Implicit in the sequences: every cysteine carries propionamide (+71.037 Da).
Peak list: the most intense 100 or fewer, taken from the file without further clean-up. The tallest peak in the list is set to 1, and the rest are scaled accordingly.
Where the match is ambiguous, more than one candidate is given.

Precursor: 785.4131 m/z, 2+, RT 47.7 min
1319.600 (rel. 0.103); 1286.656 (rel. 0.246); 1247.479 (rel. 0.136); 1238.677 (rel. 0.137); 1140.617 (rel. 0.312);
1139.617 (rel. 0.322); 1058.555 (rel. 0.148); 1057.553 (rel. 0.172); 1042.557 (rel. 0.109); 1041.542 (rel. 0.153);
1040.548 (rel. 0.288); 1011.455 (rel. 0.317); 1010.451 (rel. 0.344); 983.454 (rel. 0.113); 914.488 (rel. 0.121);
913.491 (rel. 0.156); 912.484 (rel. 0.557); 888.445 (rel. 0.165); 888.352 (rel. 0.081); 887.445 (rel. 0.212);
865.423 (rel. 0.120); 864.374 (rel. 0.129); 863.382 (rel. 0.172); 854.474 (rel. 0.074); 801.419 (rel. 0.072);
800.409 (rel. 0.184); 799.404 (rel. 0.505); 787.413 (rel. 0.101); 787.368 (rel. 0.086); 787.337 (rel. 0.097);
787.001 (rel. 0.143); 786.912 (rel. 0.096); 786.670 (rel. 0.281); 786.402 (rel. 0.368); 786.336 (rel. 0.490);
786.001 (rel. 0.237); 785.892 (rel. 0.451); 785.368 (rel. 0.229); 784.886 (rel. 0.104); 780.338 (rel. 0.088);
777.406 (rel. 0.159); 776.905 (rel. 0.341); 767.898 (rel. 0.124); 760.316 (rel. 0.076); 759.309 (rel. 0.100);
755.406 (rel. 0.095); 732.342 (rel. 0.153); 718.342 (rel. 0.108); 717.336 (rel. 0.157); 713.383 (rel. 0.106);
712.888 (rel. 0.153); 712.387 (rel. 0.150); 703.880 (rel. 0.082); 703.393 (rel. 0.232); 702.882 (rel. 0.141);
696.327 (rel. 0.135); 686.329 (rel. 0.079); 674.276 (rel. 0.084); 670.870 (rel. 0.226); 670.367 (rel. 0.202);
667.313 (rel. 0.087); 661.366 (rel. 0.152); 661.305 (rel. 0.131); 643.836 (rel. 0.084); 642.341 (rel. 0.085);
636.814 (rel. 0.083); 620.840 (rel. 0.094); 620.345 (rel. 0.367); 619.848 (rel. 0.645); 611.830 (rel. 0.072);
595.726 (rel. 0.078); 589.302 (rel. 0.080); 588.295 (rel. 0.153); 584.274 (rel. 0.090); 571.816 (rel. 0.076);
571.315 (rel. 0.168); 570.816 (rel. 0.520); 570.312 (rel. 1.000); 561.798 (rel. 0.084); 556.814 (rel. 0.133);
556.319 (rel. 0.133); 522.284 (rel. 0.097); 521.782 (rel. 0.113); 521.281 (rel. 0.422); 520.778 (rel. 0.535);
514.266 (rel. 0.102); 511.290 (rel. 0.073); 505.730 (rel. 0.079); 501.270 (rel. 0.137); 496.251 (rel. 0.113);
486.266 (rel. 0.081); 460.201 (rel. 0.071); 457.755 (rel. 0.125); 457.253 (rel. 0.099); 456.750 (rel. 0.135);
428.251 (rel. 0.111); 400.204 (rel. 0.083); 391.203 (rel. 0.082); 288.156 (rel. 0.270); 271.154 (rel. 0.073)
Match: unknown

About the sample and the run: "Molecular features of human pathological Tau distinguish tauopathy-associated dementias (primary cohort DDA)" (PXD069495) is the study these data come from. Organism: Homo sapiens. Sample details: material: cerebral cortex; clinical group: chronic traumatic encephalopathy; extract: sarkosyl-insoluble fraction. Cleaved with trypsin. Data acquired on timsTOF Pro.